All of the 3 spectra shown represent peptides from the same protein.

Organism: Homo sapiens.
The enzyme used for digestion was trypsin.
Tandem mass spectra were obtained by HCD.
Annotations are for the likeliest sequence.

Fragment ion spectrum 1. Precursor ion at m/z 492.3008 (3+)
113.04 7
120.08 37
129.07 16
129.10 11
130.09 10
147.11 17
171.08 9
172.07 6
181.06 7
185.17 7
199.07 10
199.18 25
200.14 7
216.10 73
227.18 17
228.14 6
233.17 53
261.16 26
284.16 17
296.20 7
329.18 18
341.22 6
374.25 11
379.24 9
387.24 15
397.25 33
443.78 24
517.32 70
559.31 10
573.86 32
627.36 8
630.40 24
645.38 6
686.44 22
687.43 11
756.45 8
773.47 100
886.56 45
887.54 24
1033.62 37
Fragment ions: y1 (147.11) | y6 (686.44) | y7 (773.47) | y7^2 (387.24) | y8 (886.56) | y8^2 (443.78) | y9 (1033.62) | y9^2 (517.32) | y10^2 (573.86) | y11^2 (630.40) | y12^2 (687.43) | b2 (216.10) | b3 (329.18) | y1-H2O (129.10) | y1-NH3 (130.09) | b2-NH3 (199.07) | int GN (172.07) | int LI-CO (199.18) | int NL-CO (200.14) | int LI (227.18) | int NL (228.14) | int IF-CO (233.17) | int IF (261.16) | int NLI (341.22) | int LIF (374.25) | imm F (120.08)
Putative peptide: TNLIFLSGNRVLK - 0.99

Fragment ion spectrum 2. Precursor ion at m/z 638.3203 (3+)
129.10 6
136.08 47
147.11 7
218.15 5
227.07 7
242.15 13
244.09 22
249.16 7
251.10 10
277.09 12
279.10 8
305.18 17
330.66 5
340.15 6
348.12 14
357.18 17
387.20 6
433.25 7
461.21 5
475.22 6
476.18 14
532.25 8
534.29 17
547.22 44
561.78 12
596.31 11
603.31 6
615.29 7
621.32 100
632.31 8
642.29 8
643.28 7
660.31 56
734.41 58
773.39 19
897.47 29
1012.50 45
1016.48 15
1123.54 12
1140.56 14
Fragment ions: y1 (147.11) | y2 (218.15) | y3 (305.18) | y4 (433.25) | y5 (534.29) | y6 (621.32) | y7 (734.41) | y8 (897.47) | y9 (1012.50) | y10 (1140.56) | b2 (277.09) | b3 (348.12) | b4 (476.18) | b5 (547.22) | b6 (660.31) | b7 (773.39) | b9 (1016.48) | y1-H2O (129.10) | y6-H2O (603.31) | y10-NH3 (1123.54) | y10-H2O^2 (561.78) | b6-CH4SO (596.31) | b6-H2O (642.29) | b6-NH3 (643.28) | a6 (632.31) | int LQ (242.15) | int QD (244.09) | int DY-CO (251.10) | int DY (279.10) | int LQD (357.18) | imm Y (136.08)
Putative peptide: M[+15.9949]EAQALLQDYISTQSAK - 0.99

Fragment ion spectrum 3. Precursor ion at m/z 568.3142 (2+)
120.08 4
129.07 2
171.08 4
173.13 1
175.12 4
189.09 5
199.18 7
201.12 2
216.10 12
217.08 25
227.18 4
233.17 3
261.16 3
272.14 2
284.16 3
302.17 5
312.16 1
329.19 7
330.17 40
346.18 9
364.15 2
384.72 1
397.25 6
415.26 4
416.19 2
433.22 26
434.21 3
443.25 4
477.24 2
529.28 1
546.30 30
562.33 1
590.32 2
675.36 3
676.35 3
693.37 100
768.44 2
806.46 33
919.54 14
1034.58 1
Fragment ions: y1 (175.12) | y3 (346.18) | y4 (433.22) | y5 (546.30) | y6 (693.37) | y7 (806.46) | y8 (919.54) | y9 (1034.58) | b2 (217.08) | b3 (330.17) | b4 (443.25) | b5 (590.32) | y2-NH3 (272.14) | y4-NH3 (416.19) | y5-NH3 (529.28) | y6-H2O (675.36) | y6-NH3 (676.35) | b3-H2O (312.16) | a2 (189.09) | a3 (302.17) | a4 (415.26) | a5 (562.33) | int LS-CO (173.13) | int LI-CO (199.18) | int LS (201.12) | int LI (227.18) | int IF-CO (233.17) | int IF (261.16) | imm F (120.08)
Putative peptide: TN[+0.9840]LIFLSGNR - 0.99

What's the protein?
Alanyl-tRNA editing protein Aarsd1 (AARSD1, Q9BTE6).

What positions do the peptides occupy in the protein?
TNLIFLSGNR (236-245), TNLIFLSGNRVLK (236-248), MEAQALLQDYISTQSAK (395-411).

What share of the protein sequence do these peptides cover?
Coverage by residue: 30 of 412 (7%).